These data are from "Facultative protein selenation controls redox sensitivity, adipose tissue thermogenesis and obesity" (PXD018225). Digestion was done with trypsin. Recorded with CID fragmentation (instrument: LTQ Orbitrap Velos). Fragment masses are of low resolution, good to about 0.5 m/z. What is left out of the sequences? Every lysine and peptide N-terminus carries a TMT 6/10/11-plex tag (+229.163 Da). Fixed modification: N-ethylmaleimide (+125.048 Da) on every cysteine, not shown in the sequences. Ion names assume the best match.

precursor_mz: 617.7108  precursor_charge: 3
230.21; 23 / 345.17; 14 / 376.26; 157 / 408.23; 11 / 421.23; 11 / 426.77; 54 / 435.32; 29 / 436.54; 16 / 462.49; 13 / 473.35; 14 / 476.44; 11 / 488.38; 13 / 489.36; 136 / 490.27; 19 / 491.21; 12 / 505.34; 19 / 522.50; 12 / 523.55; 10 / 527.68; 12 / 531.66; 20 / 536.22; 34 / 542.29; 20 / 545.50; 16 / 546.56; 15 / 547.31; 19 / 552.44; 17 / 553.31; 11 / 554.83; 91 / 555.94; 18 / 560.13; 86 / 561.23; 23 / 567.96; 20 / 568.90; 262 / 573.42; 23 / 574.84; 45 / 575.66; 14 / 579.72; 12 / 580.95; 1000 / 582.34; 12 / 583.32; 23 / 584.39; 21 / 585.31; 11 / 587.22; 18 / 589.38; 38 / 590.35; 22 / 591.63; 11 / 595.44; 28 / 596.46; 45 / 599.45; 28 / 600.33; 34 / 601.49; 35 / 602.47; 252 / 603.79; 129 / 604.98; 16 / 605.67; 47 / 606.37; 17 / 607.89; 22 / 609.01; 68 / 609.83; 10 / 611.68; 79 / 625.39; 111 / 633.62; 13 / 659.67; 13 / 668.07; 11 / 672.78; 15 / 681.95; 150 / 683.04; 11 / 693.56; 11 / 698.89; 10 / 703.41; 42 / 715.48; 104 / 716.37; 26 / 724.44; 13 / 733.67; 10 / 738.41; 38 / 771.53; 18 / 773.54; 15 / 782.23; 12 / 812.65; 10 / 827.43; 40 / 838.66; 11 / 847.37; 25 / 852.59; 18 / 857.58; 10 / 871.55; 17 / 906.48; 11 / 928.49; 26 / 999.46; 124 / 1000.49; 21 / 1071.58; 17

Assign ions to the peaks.
376.26 = y1+; 426.77 = y5++; 489.36 = y2+; 490.27 = y2+ isotope; 560.13 = b10-H2O++; 568.90 = b10++; 574.84 = y9++; 602.47 = y3+; 625.39 = b11++ or y10++; 681.95 = b12++; 703.41 = b5+; 715.48 = y4+; 716.37 = y4+ isotope; 738.41 = b13++; 928.49 = b8+; 999.46 = b9+; 1000.49 = b9+ isotope

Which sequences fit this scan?
- DSLGTPGAAHLIIK 99%

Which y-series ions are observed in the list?
y1, y2, y3, y4, y5 and y9.

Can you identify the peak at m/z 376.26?
m/z 376.26, ion y1+, the last residue (K), charge 1+.

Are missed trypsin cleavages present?
No, none.